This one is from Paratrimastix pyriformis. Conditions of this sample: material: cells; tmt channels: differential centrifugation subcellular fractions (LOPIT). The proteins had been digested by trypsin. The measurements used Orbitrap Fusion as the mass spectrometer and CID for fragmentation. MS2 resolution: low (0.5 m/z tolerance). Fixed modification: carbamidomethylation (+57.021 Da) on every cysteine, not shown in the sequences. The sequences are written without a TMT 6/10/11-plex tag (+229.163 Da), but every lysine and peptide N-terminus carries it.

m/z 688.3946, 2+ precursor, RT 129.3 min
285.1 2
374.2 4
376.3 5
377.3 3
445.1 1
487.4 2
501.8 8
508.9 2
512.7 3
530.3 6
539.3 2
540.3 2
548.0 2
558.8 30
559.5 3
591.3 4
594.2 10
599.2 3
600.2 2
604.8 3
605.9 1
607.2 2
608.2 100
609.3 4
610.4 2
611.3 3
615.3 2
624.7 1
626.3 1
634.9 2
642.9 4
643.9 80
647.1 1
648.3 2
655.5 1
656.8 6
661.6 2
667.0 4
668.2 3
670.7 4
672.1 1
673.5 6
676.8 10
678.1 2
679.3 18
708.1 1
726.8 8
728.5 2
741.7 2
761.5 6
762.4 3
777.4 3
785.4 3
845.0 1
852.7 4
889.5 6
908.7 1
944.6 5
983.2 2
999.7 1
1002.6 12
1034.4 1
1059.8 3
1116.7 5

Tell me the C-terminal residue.
Alanine (A)

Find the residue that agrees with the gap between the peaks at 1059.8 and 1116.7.
Here the gap is 56.9, a match for glycine (G) with its residue mass of 57.0.

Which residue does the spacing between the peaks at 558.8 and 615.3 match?
A residue mass of 57.0, that of glycine (G), matches the observed gap of 56.5.

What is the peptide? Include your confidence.
M[Oxidation]TLGLGAIGGVAA (0.99)

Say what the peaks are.
374.2 y5 | 487.4 y6 | 540.3 y7-H2O | 558.8 y7 | 591.3 b3 | 615.3 y8 | 648.3 b4 | 679.3 p-H2O²⁺ | 761.5 b5 | 762.4 b5 M+1 | 785.4 y10 | 889.5 b7 | 1002.6 b8 | 1059.8 b9 | 1116.7 b10

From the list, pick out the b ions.
b3, b4, b5, b7, b8, b9 and b10.

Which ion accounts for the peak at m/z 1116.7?
Peak m/z 1116.7 -> b10: the first 10 residues (MTLGLGAIGG), charge 1+.